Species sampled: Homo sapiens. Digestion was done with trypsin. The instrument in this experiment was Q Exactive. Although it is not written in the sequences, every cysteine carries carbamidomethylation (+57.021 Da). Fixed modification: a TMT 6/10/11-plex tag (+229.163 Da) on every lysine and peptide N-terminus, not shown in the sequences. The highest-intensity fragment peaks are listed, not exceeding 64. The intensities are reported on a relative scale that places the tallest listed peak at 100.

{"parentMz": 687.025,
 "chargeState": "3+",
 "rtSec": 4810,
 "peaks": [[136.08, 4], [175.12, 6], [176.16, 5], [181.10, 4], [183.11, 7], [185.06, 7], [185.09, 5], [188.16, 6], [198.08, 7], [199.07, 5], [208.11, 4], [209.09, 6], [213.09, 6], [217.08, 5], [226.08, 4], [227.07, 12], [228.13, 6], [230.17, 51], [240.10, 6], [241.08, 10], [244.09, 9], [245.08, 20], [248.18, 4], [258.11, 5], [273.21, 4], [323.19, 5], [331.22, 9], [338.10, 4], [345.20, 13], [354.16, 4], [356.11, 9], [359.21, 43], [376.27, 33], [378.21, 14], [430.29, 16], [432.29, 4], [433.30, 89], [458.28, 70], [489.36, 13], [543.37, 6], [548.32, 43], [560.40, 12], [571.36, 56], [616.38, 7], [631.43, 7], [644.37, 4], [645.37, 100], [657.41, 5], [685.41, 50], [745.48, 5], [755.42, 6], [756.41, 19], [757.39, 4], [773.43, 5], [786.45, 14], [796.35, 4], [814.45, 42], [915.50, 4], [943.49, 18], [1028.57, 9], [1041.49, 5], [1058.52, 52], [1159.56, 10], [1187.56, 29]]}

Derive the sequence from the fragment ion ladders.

Precursor neutral mass is 2058.053 Da (m/z 687.025, charge state 3+).

y ions read from the C-terminal end; the starting point is water plus a proton (19.018):
y1 376.27: +357.25 = K(+229.16)
y2 433.30: +57.03 = G
y3 548.32: +115.02 = perhaps D
y4 645.37: +97.05 = P
y5 773.43: +128.06 = Q
From the last y ion to the intact peptide (MH+): 1285.63 = unidentified residues

The b series goes from the N-terminus, and its starting value is a proton (1.007):
b1 359.21: +358.20 = E with the terminal +229.16
b2 458.28: +99.07 = V
b3 571.36: +113.08 = L/I
b4 685.41: +114.05 = N
b5 814.45: +129.04 = E
b6 943.49: +129.04 = E
b7 1058.52: +115.03 = D
b8 1187.56: +129.04 = E

Across the two ladders, b 1187.56 to the complement of y 773.43: 99.08 = V

Together the steps give EVLNEEDEVQP[115.02]GK, with each open stretch written as its mass. L stands for leucine or isoleucine, which have the same mass.

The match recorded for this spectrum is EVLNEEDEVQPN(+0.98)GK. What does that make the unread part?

The gap of 115.02 is N(+0.98), calculated 115.027.
Whole peptide: calculated 2058.052 Da, measured 2058.053.

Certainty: near certain
Ions assigned:
* 376.27 = y1
* 433.30 = y2
* 548.32 = y3
* 645.37 = y4
* 323.19 = y4++
* 773.43 = y5
* 359.21 = b1
* 458.28 = b2
* 571.36 = b3
* 685.41 = b4
* 814.45 = b5
* 943.49 = b6
* 1058.52 = b7
* 1187.56 = b8
* 756.41 = y5-NH3
* 1041.49 = b7-NH3
* 331.22 = a1
* 430.29 = a2
* 543.37 = a3
* 657.41 = a4
* 786.45 = a5
* 915.50 = a6
* 1159.56 = a8
* 185.09 = int. PN(+0.98)-CO
* 213.09 = int. PN(+0.98)
* 217.08 = int. ED-CO
* 226.08 = int. NE-H2O
* 227.07 = int. ED-H2O
* 228.13 = int. LN
* 244.09 = int. NE
* 245.08 = int. ED
* 230.17 = tag ion